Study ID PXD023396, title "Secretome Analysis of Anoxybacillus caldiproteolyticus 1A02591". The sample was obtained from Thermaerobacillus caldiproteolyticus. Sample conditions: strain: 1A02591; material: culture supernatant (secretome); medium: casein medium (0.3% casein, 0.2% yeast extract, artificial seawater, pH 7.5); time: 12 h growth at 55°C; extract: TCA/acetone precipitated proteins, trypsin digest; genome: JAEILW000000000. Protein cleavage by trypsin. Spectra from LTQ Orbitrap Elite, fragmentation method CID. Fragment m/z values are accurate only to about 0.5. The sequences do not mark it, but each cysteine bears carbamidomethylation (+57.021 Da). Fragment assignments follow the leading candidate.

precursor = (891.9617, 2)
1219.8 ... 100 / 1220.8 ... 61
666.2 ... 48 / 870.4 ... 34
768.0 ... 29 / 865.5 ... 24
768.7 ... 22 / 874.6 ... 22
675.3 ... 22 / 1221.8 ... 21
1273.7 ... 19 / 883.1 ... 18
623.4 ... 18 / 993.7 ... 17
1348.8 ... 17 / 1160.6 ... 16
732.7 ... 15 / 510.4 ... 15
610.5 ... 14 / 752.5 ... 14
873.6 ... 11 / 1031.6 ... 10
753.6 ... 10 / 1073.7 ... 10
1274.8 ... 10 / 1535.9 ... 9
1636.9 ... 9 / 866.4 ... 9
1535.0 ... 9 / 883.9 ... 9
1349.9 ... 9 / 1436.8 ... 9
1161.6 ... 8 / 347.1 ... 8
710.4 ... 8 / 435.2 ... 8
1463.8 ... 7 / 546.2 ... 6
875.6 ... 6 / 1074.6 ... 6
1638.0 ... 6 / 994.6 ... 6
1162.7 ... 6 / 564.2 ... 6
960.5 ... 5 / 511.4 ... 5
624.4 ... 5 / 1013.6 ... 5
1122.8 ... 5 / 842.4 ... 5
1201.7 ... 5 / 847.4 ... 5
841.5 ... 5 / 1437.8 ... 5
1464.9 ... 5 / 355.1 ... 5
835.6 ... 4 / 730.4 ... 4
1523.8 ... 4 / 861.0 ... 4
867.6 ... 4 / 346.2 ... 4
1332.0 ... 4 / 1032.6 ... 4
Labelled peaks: 510.4 y4, 623.4 y5 +I, 752.5 y6 +E, 865.5 y7 +L, 993.7 y8 +K, 1122.8 y9 +E, 1219.8 y10 +P, 610.5 y10(2+), 1348.8 y11 +E, 1463.8 y12 +D, 732.7 y12(2+), 1535.0 y13 +A, 768.0 y13(2+), 841.5 y14(2+) +F, 435.2 b4, 564.2 b5 +E, 1031.6 b9, 1160.6 b10 +E, 1273.7 b11 +I, 1436.8 b12 +Y, 1523.8 b13 +S, 1636.9 b14 +L, 1201.7 y10-H2O, 666.2 y11-H2O(2+), 546.2 b5-H2O, 1013.6 b9-H2O, 883.1 parent-H2O(2+), 511.4 y4 13C, 624.4 y5 13C, 866.4 y7 13C, 994.6 y8 13C, 1032.6 b9 13C, 1161.6 b10 13C, 1220.8 y10 13C, 1274.8 b11 13C, 1349.9 y11 13C, 1437.8 b12 13C, 1464.9 y12 13C, 1535.9 y13 13C, 1638.0 b14 13C
Suggested sequence: TFADEPEKLEIYSLK
Confidence: high
Modifications: none
Chemical formula: C82H127N17O27
Theoretical neutral mass: 1781.9087 Da
Precursor mass error: +0.1 ppm
Share of listed intensity explained: 71%
Organism: Thermaerobacillus caldiproteolyticus
Measured neutral mass: 1781.909 Da
Order not fixed by the main ion series: none